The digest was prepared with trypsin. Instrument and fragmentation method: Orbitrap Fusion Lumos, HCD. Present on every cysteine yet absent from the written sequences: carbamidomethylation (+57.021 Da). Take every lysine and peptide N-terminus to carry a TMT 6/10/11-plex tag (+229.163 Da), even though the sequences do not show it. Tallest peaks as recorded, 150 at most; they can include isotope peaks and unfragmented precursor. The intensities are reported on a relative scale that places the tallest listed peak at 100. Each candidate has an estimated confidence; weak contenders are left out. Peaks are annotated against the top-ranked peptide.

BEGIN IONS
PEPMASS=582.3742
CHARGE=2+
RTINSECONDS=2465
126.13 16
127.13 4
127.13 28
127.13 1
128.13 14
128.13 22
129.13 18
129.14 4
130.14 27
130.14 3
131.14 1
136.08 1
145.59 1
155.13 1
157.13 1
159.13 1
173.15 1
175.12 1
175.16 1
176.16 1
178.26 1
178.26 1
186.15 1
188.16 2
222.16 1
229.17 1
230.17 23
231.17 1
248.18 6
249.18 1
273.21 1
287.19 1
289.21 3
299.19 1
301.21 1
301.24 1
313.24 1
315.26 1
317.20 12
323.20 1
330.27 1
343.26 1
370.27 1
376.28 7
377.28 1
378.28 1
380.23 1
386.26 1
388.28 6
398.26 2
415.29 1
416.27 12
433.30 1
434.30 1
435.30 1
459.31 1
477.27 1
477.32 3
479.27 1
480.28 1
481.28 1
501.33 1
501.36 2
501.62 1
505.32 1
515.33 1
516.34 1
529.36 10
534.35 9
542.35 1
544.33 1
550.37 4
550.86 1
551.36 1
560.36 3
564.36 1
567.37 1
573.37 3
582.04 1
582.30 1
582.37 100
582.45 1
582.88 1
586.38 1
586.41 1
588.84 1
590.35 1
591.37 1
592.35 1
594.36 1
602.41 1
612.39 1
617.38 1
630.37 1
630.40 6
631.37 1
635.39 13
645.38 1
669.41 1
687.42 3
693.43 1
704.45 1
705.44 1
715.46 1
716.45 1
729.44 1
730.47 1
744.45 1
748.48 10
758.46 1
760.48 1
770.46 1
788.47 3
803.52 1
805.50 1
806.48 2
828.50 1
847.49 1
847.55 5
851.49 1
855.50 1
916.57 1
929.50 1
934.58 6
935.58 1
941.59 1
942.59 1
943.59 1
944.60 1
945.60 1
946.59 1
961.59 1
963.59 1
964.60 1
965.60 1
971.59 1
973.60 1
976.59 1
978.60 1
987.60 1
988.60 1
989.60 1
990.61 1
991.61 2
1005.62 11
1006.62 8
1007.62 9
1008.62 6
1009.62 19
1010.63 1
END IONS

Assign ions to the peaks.
376.28,y1 +K
477.32,y2 +T
534.35,y3 +G
635.39,y4 +T
748.48,y5 +L
847.55,y6 +V
317.20,b1 +S
416.27,b2 +V
529.36,b3 +L
630.40,b4 +T
687.42,b5 +G
788.47,b6 +T
459.31,y2-H2O
516.34,y3-H2O
617.38,y4-H2O
730.47,y5-H2O
398.26,b2-H2O
612.39,b4-H2O
669.41,b5-H2O
770.46,b6-H2O
289.21,a1
388.28,a2
501.36,a3
602.41,a4
760.48,a6
573.37,parent-H2O²⁺
582.37,parent²⁺
230.17,intact tag
126.13,reporter
127.13,reporter
127.13,reporter
127.13,reporter
128.13,reporter
128.13,reporter
129.13,reporter
129.14,reporter
130.14,reporter
130.14,reporter
131.14,reporter
231.17,intact tag iso1
377.28,y1 iso1
582.88,parent²⁺ iso1

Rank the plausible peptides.
SVLTGTK [confident, 98%]

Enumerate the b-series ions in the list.
b1, b2, b3, b4, b5 and b6.

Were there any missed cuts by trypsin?
No.

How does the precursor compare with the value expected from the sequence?
Error +1.0 ppm vs. calculated m/z 582.3736.